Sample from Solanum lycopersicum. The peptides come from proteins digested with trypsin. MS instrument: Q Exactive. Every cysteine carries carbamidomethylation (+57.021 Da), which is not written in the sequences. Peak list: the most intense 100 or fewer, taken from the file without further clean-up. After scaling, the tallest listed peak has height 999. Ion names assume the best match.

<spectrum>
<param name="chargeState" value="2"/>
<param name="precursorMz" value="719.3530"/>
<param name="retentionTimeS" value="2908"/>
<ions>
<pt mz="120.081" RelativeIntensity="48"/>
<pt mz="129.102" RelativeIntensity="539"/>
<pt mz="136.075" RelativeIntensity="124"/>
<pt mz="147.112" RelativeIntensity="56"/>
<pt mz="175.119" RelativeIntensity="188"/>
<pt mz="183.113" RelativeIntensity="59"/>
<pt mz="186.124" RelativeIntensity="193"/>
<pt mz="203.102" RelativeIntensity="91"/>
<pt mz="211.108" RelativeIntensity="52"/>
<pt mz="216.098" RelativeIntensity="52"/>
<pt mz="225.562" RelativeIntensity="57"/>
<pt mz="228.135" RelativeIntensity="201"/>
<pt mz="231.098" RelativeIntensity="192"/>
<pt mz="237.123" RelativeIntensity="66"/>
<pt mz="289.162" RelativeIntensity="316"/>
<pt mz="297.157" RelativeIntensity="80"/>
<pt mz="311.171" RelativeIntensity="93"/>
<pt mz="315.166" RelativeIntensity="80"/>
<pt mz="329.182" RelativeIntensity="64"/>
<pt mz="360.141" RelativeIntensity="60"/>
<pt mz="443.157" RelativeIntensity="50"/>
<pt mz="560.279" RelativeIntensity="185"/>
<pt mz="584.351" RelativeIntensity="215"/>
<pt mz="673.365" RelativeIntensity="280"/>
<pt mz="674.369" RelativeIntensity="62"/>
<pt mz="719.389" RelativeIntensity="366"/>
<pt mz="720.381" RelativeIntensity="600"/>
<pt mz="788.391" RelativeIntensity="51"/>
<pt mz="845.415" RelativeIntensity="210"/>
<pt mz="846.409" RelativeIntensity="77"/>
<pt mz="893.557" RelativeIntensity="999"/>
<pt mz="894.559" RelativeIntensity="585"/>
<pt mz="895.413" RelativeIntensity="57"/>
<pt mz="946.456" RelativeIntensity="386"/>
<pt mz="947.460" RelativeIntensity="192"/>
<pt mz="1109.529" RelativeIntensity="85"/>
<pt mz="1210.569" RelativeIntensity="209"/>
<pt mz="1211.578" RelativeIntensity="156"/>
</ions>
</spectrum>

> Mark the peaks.
175.119 -> y1 +R; 289.162 -> y2 +N; 560.279 -> y5 +GVD; 673.365 -> y6 +I; 788.391 -> y7 +D; 845.415 -> y8 +G; 946.456 -> y9 +T; 1109.529 -> y10 +Y; 1210.569 -> y11 +T; 228.135 -> b2 +IN; 329.182 -> b3 +T; 211.108 -> b2-NH3; 311.171 -> b3-H2O; 216.098 -> internal-NT; 136.075 -> imm. Y; 674.369 -> y6+i; 947.460 -> y9+i; 1211.578 -> y11+i

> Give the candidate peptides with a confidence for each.
INTYTGDIGVDNR, 99%

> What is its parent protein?
Exostosin GT47 domain-containing protein (LOC101260298, A0A3Q7F1K0), residues 265 to 277.

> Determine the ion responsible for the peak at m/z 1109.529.
The m/z 1109.529 peak is y10, meaning the last 10 residues (YTGDIGVDNR), charge 1+.

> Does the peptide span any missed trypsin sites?
Missed sites: 0.